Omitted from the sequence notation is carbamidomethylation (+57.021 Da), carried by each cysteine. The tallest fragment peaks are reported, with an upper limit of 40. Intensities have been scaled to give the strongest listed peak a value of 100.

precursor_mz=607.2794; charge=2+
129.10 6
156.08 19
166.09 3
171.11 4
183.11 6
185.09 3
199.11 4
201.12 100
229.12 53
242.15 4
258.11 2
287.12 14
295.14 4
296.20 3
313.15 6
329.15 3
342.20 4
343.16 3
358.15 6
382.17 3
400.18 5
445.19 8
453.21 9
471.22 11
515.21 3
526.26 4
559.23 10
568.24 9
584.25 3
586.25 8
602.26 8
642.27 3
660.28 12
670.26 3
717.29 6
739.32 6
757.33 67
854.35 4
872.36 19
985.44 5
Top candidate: DLIDPTNSAMH
Confidence: confident, 99%
Mods: none; Elemental formula: C50H80N14O19S; Mass error: -0.2 ppm; Matched intensity: 82%; Backbone bonds with an ion: 9 of 10; Organism: Caenorhabditis elegans; Order not fixed by the main ion series: D1-L2
Matched peaks: y1 156.08, internal-PT-CO 171.11, internal-PT 199.11, a2 201.12, b2 229.12, y2 287.12, internal-PTN-H2O 295.14, internal-PTN 313.15, b3 342.20, y3 358.15, internal-PTNS 400.18, y4 445.19, internal-PTNSA 471.22, y5 559.23, internal-PTNSAM 602.26, y6-H2O 642.27, y6 660.28, y7-H2O 739.32, y7 757.33, y8-H2O 854.35, y8 872.36, y9 985.44

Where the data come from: The sample is from Caenorhabditis elegans. Protease used: chymotrypsin.